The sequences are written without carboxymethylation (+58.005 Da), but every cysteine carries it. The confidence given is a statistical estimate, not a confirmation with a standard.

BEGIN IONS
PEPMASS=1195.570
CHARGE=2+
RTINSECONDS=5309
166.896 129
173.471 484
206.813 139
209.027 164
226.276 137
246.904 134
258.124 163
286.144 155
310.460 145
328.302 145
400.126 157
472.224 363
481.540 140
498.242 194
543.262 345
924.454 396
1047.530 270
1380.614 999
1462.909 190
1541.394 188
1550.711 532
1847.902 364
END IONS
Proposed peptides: {"DVAWAPSIGLPTSTIASCSQDGR": 0.60}
Precursor neutral mass: 2389.125 Da
Interpreted peaks: 258.124 is AW internal | 286.144 is b(3) | 472.224 is b(4) | 543.262 is b(5) | 924.454 is y(18) 2+ | 1380.614 is y(13) | 1847.902 is y(18)

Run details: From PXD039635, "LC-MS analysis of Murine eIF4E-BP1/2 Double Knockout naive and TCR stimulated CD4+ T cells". Source species: Mus musculus. Conditions of this sample: material: CD4+ T cells. Proteolysis: trypsin. Spectra from Orbitrap Fusion.